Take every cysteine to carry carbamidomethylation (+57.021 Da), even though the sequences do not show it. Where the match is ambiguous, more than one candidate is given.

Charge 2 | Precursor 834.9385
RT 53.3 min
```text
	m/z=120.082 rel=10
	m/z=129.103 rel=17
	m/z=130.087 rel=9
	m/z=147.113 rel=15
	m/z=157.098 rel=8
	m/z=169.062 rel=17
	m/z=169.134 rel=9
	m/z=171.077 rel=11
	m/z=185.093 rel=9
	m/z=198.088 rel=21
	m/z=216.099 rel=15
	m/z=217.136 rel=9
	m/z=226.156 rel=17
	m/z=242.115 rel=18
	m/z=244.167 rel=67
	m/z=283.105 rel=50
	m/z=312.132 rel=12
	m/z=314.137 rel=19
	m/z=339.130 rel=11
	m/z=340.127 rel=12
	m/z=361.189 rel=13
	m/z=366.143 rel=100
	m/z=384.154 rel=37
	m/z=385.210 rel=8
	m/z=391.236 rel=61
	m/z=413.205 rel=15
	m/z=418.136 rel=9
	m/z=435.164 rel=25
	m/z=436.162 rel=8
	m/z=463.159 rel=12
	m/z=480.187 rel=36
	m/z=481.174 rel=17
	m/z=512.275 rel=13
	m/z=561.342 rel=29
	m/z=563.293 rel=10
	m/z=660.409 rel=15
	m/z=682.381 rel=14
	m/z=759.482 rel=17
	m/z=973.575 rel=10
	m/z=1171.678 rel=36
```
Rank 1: (pyro)-QGNTNPTDVVVAVFPK
Confidence: confident
Elemental formula: C75H117N19O24
Calculated monoisotopic mass: 1667.8519 Da
Bond coverage: 11 of 15
Protein: Neuropilin-1 (NRP1, O14786)
Neutral mass: 1667.862 Da
Peaks accounted for: y(1) +K (147.113), y(2) +P (244.167), y(3) +F (391.236), y(5) +AV (561.342), y(6) +V (660.409), y(7) +V (759.482), y(9) +DV (973.575), y(11) +PT (1171.678), b(2) +(pyro)-QG (169.062), b(3) +N (283.105), b(4) +T (384.154), y(1)-18 (129.103), y(1)-17 (130.087), y(2)-18 (226.156), b(4)-18 (366.143), b(5)-18 (480.187), b(5)-17 (481.174), internal-NT-18 (198.088), internal-NT (216.099), internal-PTD (314.137), internal-PTDV (413.205), internal-PTDVV (512.275), imm(F) (120.082)

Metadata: The biological material was derived from Homo sapiens. Fragmentation technique: HCD.